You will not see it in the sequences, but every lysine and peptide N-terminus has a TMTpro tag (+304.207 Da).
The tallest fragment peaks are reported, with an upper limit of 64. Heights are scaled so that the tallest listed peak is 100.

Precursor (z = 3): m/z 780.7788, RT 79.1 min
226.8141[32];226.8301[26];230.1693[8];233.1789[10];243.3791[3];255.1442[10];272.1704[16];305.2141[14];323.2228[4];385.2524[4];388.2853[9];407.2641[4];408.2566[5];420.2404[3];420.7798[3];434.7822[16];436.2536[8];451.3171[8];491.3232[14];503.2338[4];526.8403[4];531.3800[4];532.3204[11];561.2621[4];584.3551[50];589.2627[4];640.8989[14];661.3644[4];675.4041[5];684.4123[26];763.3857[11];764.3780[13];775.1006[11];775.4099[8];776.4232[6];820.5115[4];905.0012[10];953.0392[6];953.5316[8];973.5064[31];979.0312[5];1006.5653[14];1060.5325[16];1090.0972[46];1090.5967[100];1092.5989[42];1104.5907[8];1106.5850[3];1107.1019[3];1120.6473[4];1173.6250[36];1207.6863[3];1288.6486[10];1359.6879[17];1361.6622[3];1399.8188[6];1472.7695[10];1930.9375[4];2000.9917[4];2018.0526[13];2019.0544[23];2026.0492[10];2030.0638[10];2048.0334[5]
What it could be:
1) MKIADLSPTNEFIPR - near certain, 99%
Modified residues: only the fixed ones
Formula: C93[13C]14H176N22[15N]4O29S
Explained intensity: 43%
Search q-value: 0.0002
From protein: Glycine dehydrogenase (decarboxylating) (gcvP, Q6MPZ6)
Neutral mass: 2339.315 Da
Ion assignments: 272.17 [y_2+], 385.25 [y_3+], 532.32 [y_4+], 661.36 [y_5+], 775.41 [y_6+], 973.51 [y_8+], 1060.53 [y_9+], 1173.63 [y_10+], 1288.65 [y_11+], 1359.69 [y_12+], 1472.77 [y_13+], 953.04 [y_14++], 436.25 [b_1+], 434.78 [b_2++], 491.32 [b_3++], 526.84 [b_4++], 584.36 [b_5++], 640.90 [b_6++], 684.41 [b_7++], 905.00 [b_11++], 255.14 [y_2-NH3+], 675.40 [b_7-H2O++], 408.26 [a_1+], 775.10 [p-NH3+++], 589.26 [internal PTNEF], 305.21 [cleaved tag]

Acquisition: The sample was sourced from Bdellovibrio bacteriovorus HD100. Sample details: strain: HD100 and K-12 MG1655; material: cell pellet; genotype: wild type; medium: Ca/HEPES buffer. Proteins were proteolysed with trypsin. Acquisition instrument: Orbitrap Fusion Lumos.